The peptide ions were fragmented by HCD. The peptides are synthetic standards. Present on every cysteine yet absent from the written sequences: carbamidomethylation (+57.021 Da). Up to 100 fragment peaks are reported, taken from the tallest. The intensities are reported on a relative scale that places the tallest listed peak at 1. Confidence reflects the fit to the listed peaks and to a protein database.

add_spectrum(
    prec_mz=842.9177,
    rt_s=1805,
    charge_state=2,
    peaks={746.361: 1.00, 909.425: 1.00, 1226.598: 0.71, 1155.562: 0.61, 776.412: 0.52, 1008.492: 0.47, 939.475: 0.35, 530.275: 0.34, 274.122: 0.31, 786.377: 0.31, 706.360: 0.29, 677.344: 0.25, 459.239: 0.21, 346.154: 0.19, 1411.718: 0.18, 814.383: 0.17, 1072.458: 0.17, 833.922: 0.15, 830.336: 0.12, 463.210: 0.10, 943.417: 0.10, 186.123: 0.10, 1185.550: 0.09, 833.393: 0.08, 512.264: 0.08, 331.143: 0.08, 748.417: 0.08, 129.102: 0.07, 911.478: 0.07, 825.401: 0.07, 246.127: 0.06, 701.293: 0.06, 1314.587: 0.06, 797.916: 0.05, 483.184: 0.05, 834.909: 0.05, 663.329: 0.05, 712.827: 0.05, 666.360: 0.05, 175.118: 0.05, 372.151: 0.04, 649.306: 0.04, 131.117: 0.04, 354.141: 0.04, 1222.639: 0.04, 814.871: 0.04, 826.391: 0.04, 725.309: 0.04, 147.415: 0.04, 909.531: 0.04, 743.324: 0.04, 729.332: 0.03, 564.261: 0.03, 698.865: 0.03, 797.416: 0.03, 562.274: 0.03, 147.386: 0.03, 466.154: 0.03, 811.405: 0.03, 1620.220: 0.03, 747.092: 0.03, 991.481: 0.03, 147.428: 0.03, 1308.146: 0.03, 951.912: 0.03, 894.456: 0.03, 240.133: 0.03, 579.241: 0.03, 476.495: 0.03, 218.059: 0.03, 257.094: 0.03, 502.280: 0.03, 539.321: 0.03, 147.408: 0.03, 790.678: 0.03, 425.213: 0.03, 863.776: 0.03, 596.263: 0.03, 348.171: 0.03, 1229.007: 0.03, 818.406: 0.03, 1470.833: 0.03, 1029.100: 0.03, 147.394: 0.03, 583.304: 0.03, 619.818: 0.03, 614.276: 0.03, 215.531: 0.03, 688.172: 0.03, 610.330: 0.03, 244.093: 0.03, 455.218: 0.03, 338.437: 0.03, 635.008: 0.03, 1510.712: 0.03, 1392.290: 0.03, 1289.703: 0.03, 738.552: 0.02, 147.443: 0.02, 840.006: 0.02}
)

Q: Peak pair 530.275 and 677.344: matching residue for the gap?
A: The observed gap, 147.069, agrees with the residue mass of phenylalanine (F), 147.068.

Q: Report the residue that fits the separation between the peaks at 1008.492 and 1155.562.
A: Observed difference: 147.070. Matching residue: phenylalanine (F). Residue mass: 147.068.

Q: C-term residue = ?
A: R = arginine.

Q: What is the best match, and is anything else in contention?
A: ICGKAFVYPSVCQR
Match probability: 99%

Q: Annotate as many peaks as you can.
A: 175.118 [y1]; 186.123 [int GK]; 218.059 [int CG]; 246.127 [a2]; 274.122 [b2]; 331.143 [b3]; 346.154 [int CGK]; 455.218 [y7^2]; 459.239 [b4]; 463.210 [y3]; 502.280 [a5]; 512.264 [b5-18]; 530.275 [b5]; 562.274 [y4]; 649.306 [y5]; 677.344 [b6]; 706.360 [y12^2]; 729.332 [y6-17]; 746.361 [y6]; 748.417 [a7]; 776.412 [b7]; 786.377 [y13^2]; 909.425 [y7]; 911.478 [a8]; 939.475 [b8]; 1008.492 [y8]; 1155.562 [y9]; 1222.639 [b11]; 1226.598 [y10]; 1411.718 [y12]; 1510.712 [b13]

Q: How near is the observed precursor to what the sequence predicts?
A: The calculated m/z equals 842.9185; accordingly, the error equals -1.0 ppm.

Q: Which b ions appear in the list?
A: b2, b3, b4, b5, b6, b7, b8, b11 and b13.

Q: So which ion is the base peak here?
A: The identity of the m/z 746.361 peak is y6: the last 6 residues (PSVCQR), charge 1+.